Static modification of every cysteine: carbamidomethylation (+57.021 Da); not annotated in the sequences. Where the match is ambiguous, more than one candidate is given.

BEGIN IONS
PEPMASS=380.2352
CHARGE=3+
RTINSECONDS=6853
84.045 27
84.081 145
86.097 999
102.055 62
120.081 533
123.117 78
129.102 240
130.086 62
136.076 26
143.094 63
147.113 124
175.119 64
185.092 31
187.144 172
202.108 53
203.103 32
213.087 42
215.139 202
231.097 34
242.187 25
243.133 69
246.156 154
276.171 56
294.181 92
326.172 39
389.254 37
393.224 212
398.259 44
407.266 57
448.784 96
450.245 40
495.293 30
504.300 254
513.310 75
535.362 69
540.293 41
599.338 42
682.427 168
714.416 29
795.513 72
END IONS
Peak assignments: [(147.113, "y1"), (294.181, "y2"), (407.266, "y3"), (535.362, "y4"), (682.427, "y5"), (795.513, "y6"), (398.259, "y6^2+"), (448.784, "y7^2+"), (513.310, "y8^2+"), (243.133, "b2"), (129.102, "y1-H2O"), (130.086, "y1-NH3"), (276.171, "y2-H2O"), (389.254, "y3-H2O"), (504.300, "y8-H2O^2+"), (326.172, "b3-H2O"), (714.416, "b6-H2O"), (215.139, "a2"), (203.103, "int ET-CO"), (213.087, "int ET-H2O"), (231.097, "int ET"), (242.187, "int KI"), (84.045, "imm(E-H2O)"), (84.081, "imm(K-NH3)"), (86.097, "imm(L/I)"), (102.055, "imm(E)"), (120.081, "imm(F)")]
Ranking: {"LETLFKIFK": "99%"}
Molecular formula: C57H91N11O13
Matched intensity: 79%
Cleavages seen: 8 of 8
From protein: Calpain-2 catalytic subunit (CAPN2, P17655)
Residues: 669-677
Protein's organism: Homo sapiens
Precursor neutral mass: 1137.684 Da
Order not shown by the fragments: none

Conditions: The analysed material came from Homo sapiens. Sample conditions: material: glioblastoma cell line cells. Fragmentation type: HCD.